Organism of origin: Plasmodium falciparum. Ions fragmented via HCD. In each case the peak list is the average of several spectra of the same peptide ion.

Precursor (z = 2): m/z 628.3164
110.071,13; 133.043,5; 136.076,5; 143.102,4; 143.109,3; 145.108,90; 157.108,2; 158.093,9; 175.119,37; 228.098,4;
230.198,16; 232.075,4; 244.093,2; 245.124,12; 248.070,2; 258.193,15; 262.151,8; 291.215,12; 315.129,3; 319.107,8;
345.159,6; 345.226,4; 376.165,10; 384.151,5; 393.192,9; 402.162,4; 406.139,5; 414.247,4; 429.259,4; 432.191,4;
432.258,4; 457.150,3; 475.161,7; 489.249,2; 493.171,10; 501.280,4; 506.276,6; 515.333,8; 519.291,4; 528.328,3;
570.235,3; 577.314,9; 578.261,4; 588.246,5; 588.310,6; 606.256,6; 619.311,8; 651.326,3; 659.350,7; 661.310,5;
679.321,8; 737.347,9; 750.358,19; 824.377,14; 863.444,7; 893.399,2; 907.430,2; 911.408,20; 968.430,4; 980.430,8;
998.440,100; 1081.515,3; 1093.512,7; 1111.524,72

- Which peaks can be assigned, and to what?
  * 175.12 = y1 +R
* 262.15 = y2 +S
* 393.19 = y3 +M
* 506.28 = y4 +I
* 577.31 = y5 +A
* 737.35 = y6 +C(+57.02)
* 824.38 = y7 +S
* 911.41 = y8 +S
* 998.44 = y9 +S
* 258.19 = b1 +(+144.10)-I
* 345.23 = b2 +S
* 432.26 = b3 +S
* 519.29 = b4 +S
* 679.32 = b5 +C(+57.02)
* 750.36 = b6 +A
* 863.44 = b7 +I
* 1081.52 = b9 +MS
* 157.11 = y1-H2O
* 158.09 = y1-NH3
* 245.12 = y2-NH3
* 376.17 = y3-NH3
* 489.25 = y4-NH3
* 893.40 = y8-H2O
* 980.43 = y9-H2O
* 414.25 = b3-H2O
* 501.28 = b4-H2O
* 661.31 = b5-H2O
* 230.20 = a1
* 651.33 = a5
* 619.31 = precursor-H2O^2+
* 232.08 = int(C(+57.02)A)
* 248.07 = int(SC(+57.02))
* 319.11 = int(SC(+57.02)A)
* 345.16 = int(C(+57.02)AI)
* 406.14 = int(SSC(+57.02)A)
* 432.19 = int(SC(+57.02)AI)
* 133.04 = immonium C(cam)
* 145.11 = intact tag

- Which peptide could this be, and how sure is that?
  (+144.10)-ISSSC(+57.02)AIMSR
Assignment confidence: 99%

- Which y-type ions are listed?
  y1, y2, y3, y4, y5, y6, y7, y8 and y9.

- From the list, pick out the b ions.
  b1, b2, b3, b4, b5, b6, b7 and b9.

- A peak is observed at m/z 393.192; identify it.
  m/z 393.192, ion y3, the last 3 residues (MSR), charge 1+.